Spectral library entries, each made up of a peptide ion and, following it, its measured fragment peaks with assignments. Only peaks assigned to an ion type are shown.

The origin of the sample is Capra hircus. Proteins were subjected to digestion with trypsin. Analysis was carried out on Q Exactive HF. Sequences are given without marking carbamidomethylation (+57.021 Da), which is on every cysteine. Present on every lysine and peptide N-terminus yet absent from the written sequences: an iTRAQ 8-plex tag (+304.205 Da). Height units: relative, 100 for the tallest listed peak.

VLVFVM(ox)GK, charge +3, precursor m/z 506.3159
305.210	20	cleaved tag
404.277	100	b1
451.316	25	y1
508.336	42	y2
517.361	96	b2
591.374	18	y3-CH4SO
616.432	70	b3
655.375	12	y3
763.497	28	b4
Est. probability: 0.99

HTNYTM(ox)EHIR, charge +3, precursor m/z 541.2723
110.071	100	immonium H
136.076	21	immonium Y
175.119	28	y1
216.098	7	TN internal
221.637	41	b1(2+)
263.156	18	b2-H2O(2+)
272.160	18	b2(2+)
288.205	9	y2
305.210	9	cleaved tag
320.178	18	b3-H2O(2+)
320.671	9	b3-NH3(2+)
329.183	19	b3(2+)
408.233	8	y3-NH3
414.270	9	a1
425.262	16	y3
442.268	18	b1
554.307	11	y4
637.341	19	y5-CH4SO
657.357	6	b3
901.447	12	y7-CH4SO
1015.492	9	y8-CH4SO
1116.545	5	y9-CH4SO
Est. probability: 0.99